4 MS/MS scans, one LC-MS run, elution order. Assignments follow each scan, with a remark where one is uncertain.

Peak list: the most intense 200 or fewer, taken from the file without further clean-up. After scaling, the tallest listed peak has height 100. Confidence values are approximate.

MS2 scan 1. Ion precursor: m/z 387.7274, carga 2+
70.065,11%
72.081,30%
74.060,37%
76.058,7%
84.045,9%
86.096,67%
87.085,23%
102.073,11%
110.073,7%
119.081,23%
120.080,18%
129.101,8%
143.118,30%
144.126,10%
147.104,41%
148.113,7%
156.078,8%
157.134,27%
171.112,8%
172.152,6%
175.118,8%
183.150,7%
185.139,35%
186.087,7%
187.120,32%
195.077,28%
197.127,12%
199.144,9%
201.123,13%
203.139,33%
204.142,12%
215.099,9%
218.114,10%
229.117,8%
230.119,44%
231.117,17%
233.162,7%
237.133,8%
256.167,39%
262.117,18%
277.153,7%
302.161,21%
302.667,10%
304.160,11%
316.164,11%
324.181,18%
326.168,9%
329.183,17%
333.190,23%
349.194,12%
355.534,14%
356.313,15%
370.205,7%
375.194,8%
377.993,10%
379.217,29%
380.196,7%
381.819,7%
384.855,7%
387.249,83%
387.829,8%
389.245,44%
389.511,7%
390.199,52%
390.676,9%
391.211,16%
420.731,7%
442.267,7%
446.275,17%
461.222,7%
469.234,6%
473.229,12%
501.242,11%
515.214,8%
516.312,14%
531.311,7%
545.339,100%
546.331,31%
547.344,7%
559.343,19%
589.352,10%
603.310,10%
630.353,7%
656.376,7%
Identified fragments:
175.118 → y1
333.190 → y3
446.275 → y4
329.183 → b3
442.267 → b4
316.164 → y3-17
379.217 → parent-17^2
74.060 → Imm-T
86.096 → Imm-L/I
Putative peptide: [+42.0106]-TKGIGTR
Match probability: 0.60
Other candidates: TK[+42.0106]GIGTR, probability 0.25; something unlisted, probability 0.15
Neutral mass: 773.440 Da

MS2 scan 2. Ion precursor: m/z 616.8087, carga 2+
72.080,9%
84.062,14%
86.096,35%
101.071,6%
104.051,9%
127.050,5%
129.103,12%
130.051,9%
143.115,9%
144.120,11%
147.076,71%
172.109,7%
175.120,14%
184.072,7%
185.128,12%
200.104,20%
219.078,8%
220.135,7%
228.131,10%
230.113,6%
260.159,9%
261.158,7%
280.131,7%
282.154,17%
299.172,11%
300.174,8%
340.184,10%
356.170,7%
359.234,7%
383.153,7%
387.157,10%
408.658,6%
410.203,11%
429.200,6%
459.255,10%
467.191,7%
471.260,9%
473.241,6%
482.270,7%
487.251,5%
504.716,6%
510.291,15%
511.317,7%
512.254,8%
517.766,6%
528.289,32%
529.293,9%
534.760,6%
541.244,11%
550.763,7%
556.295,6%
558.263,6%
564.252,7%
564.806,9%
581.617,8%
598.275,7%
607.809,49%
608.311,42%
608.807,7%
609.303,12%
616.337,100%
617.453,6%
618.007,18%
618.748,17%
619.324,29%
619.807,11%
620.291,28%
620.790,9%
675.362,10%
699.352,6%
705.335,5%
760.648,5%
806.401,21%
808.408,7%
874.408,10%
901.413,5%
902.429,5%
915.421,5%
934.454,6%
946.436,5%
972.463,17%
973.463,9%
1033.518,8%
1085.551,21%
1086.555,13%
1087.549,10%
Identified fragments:
175.120 → y1
471.260 → y4
528.289 → y5
675.362 → y6
806.401 → y7
934.454 → y8
1033.518 → y9
200.104 → b2
299.172 → b3
558.263 → b5
705.335 → b6
410.203 → b4-17
541.244 → b5-17
101.071 → a1
172.109 → a2
607.809 → parent-18^2
72.080 → Imm-V
104.051 → Imm-M
529.293 → y5 isotope
608.311 → parent-18^2 isotope
608.807 → parent-18^2 2nd isotope
Putative peptide: QAVQMFGPAQR
Match probability: 0.99
Precursor error: -8.4 ppm
Share of listed intensity explained: 28%
Neutral mass: 1231.603 Da

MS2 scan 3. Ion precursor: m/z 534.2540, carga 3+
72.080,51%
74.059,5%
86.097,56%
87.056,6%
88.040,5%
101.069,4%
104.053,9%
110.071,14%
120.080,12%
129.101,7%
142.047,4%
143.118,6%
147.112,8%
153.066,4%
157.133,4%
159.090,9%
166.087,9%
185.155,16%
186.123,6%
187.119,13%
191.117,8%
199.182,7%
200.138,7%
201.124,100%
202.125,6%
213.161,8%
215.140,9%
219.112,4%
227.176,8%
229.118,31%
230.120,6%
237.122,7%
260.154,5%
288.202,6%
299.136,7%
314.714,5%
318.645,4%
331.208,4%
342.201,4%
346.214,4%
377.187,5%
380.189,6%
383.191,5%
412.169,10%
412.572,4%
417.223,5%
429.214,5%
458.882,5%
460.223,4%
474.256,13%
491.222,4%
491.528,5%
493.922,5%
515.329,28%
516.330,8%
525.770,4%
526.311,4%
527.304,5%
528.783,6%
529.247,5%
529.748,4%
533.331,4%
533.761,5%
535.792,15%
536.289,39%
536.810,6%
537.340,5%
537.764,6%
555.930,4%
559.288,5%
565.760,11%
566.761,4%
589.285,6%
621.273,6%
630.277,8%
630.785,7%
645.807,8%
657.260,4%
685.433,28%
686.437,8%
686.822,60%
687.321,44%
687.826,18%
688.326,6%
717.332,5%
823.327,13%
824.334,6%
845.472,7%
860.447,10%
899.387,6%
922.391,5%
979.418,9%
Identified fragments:
147.112 → y1
74.059 → y1^2
474.256 → y4
589.285 → y5
717.332 → y6
565.760 → y9^2
630.277 → y10^2
686.822 → y11^2
229.118 → b2
342.201 → b3
129.101 → y1-18
621.273 → y10-18^2
88.040 → a1
201.124 → a2
380.189 → int(LEH)
86.097 → Imm-L/I
110.071 → Imm-H
120.080 → Imm-F
202.125 → a2 isotope
230.120 → b2 isotope
687.321 → y11^2 isotope
687.826 → y11^2 2nd isotope
688.326 → y11^2 3rd isotope
Putative peptide: DILEHFEQDPETK
Match probability: 0.99
Precursor error: -0.9 ppm
Share of listed intensity explained: 44%
Neutral mass: 1599.740 Da

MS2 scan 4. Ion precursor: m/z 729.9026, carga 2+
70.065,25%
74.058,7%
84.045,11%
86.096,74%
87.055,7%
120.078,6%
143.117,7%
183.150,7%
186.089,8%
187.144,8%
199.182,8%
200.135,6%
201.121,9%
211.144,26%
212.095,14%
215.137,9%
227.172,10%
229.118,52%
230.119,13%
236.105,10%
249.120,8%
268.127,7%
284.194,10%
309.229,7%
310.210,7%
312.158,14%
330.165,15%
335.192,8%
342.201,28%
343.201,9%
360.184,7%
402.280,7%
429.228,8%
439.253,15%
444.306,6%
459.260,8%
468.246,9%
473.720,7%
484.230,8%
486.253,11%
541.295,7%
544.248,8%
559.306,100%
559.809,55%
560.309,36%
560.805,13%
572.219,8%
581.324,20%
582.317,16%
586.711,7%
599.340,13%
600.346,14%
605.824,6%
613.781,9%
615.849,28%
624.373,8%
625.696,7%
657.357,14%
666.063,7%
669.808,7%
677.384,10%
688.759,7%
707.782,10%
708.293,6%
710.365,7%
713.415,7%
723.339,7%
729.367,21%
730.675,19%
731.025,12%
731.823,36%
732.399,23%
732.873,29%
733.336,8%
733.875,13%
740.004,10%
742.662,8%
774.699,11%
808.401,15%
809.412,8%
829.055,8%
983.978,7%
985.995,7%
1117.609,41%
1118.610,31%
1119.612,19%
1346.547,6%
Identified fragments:
335.192 → y3
808.401 → y8
1117.609 → y11
559.306 → y11^2
615.849 → y12^2
229.118 → b2
342.201 → b3
439.253 → b4
201.121 → a2
310.210 → int(PLV)
70.065 → Imm-P
74.058 → Imm-T
84.045 → Imm-E-18
86.096 → Imm-L/I
230.119 → b2 isotope
559.809 → y11^2 isotope
560.309 → y11^2 2nd isotope
809.412 → y8 isotope
1118.610 → y11 isotope
1119.612 → y11 2nd isotope
Putative peptide: DLLPLVEGSTVSTK
Match probability: 0.90
Precursor error: -4.8 ppm
Share of listed intensity explained: 45%
Neutral mass: 1457.791 Da

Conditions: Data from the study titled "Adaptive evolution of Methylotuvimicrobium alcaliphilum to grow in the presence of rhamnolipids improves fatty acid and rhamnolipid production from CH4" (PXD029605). organism=Methylotuvimicrobium alcaliphilum 20Z. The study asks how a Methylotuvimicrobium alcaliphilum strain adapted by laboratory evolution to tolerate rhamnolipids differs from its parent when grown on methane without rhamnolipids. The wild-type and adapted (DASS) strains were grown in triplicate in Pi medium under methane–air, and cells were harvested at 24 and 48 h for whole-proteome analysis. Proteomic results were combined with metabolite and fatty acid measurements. Batch cultures in 10 ml Pi medium (3% NaCl) under methane:air at 30°C; cells harvested at 24 and 48 h, stored at −80°C; whole-proteome digestion and LC-MS/MS per published protocol; label-free NSAF quantification. Conditions of this sample: material: cells; medium: Pi medium with methane. Proteins were proteolysed with trypsin. Acquisition was done on 6550 iFunnel Q-TOF LC/MS.